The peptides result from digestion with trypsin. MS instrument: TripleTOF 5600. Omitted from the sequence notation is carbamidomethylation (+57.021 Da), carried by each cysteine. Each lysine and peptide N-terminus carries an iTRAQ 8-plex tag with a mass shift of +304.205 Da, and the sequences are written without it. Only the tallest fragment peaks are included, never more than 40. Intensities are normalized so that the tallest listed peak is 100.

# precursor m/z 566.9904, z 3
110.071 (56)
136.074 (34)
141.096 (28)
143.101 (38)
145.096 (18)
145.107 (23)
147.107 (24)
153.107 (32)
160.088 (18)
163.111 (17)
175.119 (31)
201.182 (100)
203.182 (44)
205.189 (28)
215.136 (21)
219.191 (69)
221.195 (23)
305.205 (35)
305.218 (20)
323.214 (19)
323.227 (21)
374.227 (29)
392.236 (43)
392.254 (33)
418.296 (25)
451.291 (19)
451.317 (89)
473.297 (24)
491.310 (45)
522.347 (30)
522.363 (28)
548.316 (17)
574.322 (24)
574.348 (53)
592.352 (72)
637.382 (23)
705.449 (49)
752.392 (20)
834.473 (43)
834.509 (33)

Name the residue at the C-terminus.
Lysine (K)

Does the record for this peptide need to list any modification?
No modifications to list.

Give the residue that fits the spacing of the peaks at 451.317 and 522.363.
Measured gap 71.046 versus residue mass 71.037: a match to alanine (A).

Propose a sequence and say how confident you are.
1. SVTLELDDAK (90%)

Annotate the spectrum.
{"451.317": "y1", "473.297": "b2-H2O", "491.310": "b2", "522.363": "y2", "574.348": "b3-H2O", "592.352": "b3", "637.382": "y3", "705.449": "b4", "834.473": "b5"}

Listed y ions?
y1, y2 and y3.

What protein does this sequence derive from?
WEB family protein (Ahy_A01g004563, A0A445EWH1), residues 309 to 318 (shared; other genes: 1).

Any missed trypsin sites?
No.

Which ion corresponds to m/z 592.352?
m/z 592.352 is assigned as b3, that is, the first 3 residues (SVT), charge 1+.